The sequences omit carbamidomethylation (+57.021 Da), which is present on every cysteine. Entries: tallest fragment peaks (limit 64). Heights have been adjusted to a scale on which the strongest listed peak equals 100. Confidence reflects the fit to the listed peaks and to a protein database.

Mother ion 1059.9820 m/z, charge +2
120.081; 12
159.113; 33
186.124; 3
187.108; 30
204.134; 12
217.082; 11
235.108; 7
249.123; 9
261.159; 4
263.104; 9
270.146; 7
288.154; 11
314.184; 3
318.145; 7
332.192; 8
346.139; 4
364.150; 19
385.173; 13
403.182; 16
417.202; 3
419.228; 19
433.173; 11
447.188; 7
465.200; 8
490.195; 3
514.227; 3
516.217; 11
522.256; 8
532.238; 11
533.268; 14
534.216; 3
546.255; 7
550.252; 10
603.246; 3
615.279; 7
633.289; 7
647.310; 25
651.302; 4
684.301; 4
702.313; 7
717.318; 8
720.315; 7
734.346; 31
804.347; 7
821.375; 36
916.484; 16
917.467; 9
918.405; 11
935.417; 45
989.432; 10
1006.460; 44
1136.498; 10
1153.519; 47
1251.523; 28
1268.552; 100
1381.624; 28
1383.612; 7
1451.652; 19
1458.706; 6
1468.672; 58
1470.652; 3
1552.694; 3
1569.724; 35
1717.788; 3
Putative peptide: SVTDFTSIDFANSSNNSQGK
Conf.: very high
Modified residues: none; Chemical formula: C88H135N25O36; Error: -0.3 ppm; Share of listed intensity explained: 87%; Cleavages seen: 17 of 19; Protein's organism: Trichoplusia ni; Observed mass: 2117.949 Da; Residues whose order the peaks leave open: S1-V2, G19-K20
Matched peaks:
120.081; 12 = imm F
159.113; 33 = a(2)
186.124; 3 = y(2)-H2O
187.108; 30 = b(2)
204.134; 12 = y(2)
217.082; 11 = int(TD)
235.108; 7 = int(DF-CO)
249.123; 9 = int(FT)
261.159; 4 = unassigned
263.104; 9 = int(DF)
270.146; 7 = b(3)-H2O
288.154; 11 = b(3)
314.184; 3 = y(3)-H2O
318.145; 7 = unassigned
332.192; 8 = y(3)
346.139; 4 = int(TDF-H2O)
364.150; 19 = int(TDF)
385.173; 13 = b(4)-H2O
403.182; 16 = b(4)
417.202; 3 = unassigned
419.228; 19 = y(4)
433.173; 11 = unassigned
447.188; 7 = unassigned
465.200; 8 = int(TDFT)
490.195; 3 = unassigned
514.227; 3 = unassigned
516.217; 11 = unassigned
522.256; 8 = a(5)
532.238; 11 = b(5)-H2O
533.268; 14 = y(5)
534.216; 3 = unassigned
546.255; 7 = unassigned
550.252; 10 = b(5)
603.246; 3 = unassigned
615.279; 7 = unassigned
633.289; 7 = b(6)-H2O
647.310; 25 = y(6)
651.302; 4 = b(6)
684.301; 4 = unassigned
702.313; 7 = unassigned
717.318; 8 = y(7)-NH3
720.315; 7 = b(7)-H2O
734.346; 31 = y(7)
804.347; 7 = y(8)-NH3
821.375; 36 = y(8)
916.484; 16 = unassigned
917.467; 9 = unassigned
918.405; 11 = y(9)-NH3
935.417; 45 = y(9)
989.432; 10 = y(10)-NH3
1006.460; 44 = y(10)
1136.498; 10 = y(11)-NH3
1153.519; 47 = y(11)
1251.523; 28 = y(12)-NH3
1268.552; 100 = y(12)
1381.624; 28 = y(13)
1383.612; 7 = unassigned
1451.652; 19 = y(14)-NH3
1458.706; 6 = unassigned
1468.672; 58 = y(14)
1470.652; 3 = unassigned
1552.694; 3 = y(15)-NH3
1569.724; 35 = y(15)
1717.788; 3 = unassigned

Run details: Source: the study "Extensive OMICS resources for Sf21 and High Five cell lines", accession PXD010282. The study covers Spodoptera frugiperda and Trichoplusia ni. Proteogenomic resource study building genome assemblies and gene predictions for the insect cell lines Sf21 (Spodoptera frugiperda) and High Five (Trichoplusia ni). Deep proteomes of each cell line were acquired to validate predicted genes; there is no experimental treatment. Sample details: strain: High Five; material: cells; extract: tryptic peptides, high pH reversed-phase prefractionated; method: MaxQuant Andromeda peak list, HCD FTMS. Digested with trypsin. Fragments with a clear isotope pattern were recalculated as singly charged ions.